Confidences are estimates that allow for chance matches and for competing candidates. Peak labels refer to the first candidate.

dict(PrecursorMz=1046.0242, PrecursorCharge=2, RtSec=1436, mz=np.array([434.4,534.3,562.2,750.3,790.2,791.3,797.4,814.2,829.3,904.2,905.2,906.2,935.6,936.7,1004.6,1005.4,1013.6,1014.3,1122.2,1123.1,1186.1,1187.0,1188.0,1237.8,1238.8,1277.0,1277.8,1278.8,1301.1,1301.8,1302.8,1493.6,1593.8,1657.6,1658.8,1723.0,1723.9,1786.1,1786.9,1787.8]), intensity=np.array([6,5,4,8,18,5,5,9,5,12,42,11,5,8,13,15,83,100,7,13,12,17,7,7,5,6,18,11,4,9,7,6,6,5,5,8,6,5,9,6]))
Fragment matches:
534.3: a3
562.2: b3
790.2: b5
791.3: b5 13C
797.4: y4-NH3
814.2: y4
829.3: y12^2
905.2: b6
906.2: b6 13C
1277.8: b9
1278.8: b9 13C
1301.8: y8
1302.8: y8 13C
1493.6: b11
1657.6: y12
1658.8: y12 13C
Likeliest peptide: (itraq8)-EGALDDTRDSEM(ox)K(itraq8) [99%]
PTMs: an iTRAQ 8-plex tag on the N-terminus, oxidation on M12 and an iTRAQ 8-plex tag on K13
Calculated mass: 2090.0411 Da
Mass error: -3.5 ppm
Cleavages seen: 6 of 12
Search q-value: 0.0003
Observed mass: 2090.034 Da

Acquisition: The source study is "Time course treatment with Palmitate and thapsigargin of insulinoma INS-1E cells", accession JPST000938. Taxon: Rattus rattus. The sample: material: INS-1E insulinoma cells; strain: INS-1E. Proteins were proteolysed with trypsin. MS instrument: LTQ Orbitrap Velos | fragmentation: CID. Low-resolution MS/MS; allow 0.5 m/z on fragment masses.